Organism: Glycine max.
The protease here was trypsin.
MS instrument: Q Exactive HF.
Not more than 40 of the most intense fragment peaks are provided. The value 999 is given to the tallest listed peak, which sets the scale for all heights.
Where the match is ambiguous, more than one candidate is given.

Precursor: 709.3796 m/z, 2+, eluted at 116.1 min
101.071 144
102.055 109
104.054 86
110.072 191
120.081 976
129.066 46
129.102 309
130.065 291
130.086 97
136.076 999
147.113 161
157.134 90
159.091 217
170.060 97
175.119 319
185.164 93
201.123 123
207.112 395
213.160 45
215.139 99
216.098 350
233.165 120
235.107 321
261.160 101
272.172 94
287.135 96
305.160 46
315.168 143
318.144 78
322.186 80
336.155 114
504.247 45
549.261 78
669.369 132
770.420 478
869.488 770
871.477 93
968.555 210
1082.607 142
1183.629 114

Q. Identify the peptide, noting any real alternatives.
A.
- YATNVVTSFIFR	firm

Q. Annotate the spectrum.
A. {"y1": 175.119, "y2": 322.186, "y5": 669.369, "y6": 770.420, "y7": 869.488, "y8": 968.555, "y9": 1082.607, "y10": 1183.629, "b2": 235.107, "b3": 336.155, "b5": 549.261, "y2-NH3": 305.160, "b3-H2O": 318.144, "a2": 207.112, "internal-VT": 201.123, "internal-TN": 216.098, "internal-FI-CO": 233.165, "internal-FI": 261.160, "internal-ATN": 287.135, "internal-TNV": 315.168, "immonium F": 120.081, "immonium Y": 136.076}

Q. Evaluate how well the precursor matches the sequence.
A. The calculated m/z is 709.3774, so the error is +3.2 ppm.

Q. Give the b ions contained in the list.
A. b2, b3 and b5.

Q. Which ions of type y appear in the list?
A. y1, y2, y5, y6, y7, y8, y9 and y10.